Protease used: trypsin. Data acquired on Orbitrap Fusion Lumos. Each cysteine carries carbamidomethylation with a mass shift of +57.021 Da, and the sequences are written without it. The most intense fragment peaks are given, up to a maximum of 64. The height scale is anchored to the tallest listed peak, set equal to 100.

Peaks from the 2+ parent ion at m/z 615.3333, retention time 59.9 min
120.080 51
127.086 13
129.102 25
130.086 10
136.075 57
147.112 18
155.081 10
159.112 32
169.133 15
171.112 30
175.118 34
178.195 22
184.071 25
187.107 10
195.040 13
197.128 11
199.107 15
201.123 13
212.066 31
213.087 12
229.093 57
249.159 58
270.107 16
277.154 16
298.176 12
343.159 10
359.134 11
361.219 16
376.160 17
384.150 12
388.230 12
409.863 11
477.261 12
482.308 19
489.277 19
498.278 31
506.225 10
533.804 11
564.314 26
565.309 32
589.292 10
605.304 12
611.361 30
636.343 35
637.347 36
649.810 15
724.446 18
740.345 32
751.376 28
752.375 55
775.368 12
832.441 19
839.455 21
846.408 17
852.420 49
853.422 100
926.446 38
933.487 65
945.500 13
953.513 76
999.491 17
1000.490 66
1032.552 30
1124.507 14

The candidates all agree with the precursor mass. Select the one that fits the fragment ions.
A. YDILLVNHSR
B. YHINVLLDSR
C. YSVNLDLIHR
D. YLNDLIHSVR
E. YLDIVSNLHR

Answer: D (YLNDLIHSVR). Looking at matched b and y ions, we get 2 for A, 2 for B, 2 for C, 10 for D and 5 for E.

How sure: high
Ions assigned: 953.513 (y8+), 249.159 (a2+), 136.075 (immonium Y), 852.420 (b7-NH3+), 175.118 (y1+), 498.278 (y4+), 611.361 (y5+), 724.446 (y6+), 361.219 (y3+), 277.154 (b2+), 477.261 (y8++), 533.804 (y9++), 506.225 (b4+), 343.159 (internal LND)
Likely also present: NNFTDFTNVR (2+, m/z 614.29): 229.093 (b2+), 376.160 (b3+), 388.230 (y3+), 489.277 (y4+), 636.343 (y5+), 751.376 (y6+), 999.491 (y8+)